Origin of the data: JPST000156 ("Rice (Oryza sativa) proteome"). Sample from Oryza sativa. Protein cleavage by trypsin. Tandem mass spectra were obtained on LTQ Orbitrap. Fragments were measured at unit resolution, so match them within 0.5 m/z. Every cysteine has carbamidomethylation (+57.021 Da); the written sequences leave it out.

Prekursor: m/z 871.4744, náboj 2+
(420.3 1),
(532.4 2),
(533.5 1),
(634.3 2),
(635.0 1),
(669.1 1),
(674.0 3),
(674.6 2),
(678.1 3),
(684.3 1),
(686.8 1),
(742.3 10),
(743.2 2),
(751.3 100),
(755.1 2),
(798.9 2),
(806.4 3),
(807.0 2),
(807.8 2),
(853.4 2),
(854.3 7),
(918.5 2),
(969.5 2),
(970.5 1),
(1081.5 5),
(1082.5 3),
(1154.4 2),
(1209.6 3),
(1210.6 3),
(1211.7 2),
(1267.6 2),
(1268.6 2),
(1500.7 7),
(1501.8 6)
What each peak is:
| m/z | ion |
|---|---|
| 532.4 | y5 |
| 918.5 | y8 |
| 1081.5 | y9 |
| 1209.6 | y10 |
| 674.0 | y11++ |
| 1500.7 | y13 |
| 751.3 | y13++ |
| 1210.6 | b10 |
| 1267.6 | b11 |
| 806.4 | b7-H2O |
| 742.3 | y13-H2O++ or y13-NH3++ |
| 1082.5 | y9 13C |
| 1211.7 | b10 13C |
| 1268.6 | b11 13C |
| 1501.8 | y13 13C |
Candidate: LQPGHKYCLLGQLSK
Probability correct: 99%
PTMs: only the fixed ones | Precursor error: -0.2 ppm | Residues the ladder does not order: L1-Q2, P3-G4, C8-L10, Q12-K15